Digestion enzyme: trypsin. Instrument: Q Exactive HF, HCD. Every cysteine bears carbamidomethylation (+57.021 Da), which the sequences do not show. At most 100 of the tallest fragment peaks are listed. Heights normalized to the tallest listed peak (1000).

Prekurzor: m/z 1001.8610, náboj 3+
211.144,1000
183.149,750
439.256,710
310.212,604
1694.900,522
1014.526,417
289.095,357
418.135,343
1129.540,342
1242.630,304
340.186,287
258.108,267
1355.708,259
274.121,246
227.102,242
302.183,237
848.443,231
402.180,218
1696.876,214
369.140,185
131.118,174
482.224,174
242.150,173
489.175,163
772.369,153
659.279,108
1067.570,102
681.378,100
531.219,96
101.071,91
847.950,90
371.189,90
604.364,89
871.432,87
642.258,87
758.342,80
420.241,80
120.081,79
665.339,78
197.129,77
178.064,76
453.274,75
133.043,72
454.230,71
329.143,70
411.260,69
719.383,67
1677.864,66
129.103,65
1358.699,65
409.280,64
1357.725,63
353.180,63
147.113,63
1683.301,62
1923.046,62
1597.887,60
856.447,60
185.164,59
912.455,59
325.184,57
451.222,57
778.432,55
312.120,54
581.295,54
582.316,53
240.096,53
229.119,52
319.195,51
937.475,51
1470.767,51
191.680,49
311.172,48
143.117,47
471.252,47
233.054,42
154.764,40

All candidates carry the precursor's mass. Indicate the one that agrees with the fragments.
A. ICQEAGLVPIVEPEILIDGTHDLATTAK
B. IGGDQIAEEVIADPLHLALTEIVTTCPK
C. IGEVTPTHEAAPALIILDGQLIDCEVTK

A
Matched b and y ion counts: 19 for A, 2 for B and 1 for C.

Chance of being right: 99%
Assignments:
101.071 → imm(Q)
129.103 → y1-H2O
133.043 → imm(C(cam))
147.113 → y1
240.096 → internal EAG-H2O
242.150 → internal AGL
258.108 → internal EAG
274.121 → b2
310.212 → internal LVP
319.195 → y3
329.143 → internal QEA
340.186 → internal PEI
371.189 → internal EAGL
402.180 → b3
409.280 → internal VPIV
418.135 → internal CQE
420.241 → y4
439.256 → internal PIVE
489.175 → internal CQEA
531.219 → b4
604.364 → y6
642.258 → b6-NH3
659.279 → b6
681.378 → internal PEILID
719.383 → y7
772.369 → b7
847.950 → y16 2+
856.447 → y8
871.432 → b8
912.455 → y17 2+
1014.526 → y10
1129.540 → y11
1242.630 → y12
1355.708 → y13
1677.864 → y16-NH3
1694.900 → y16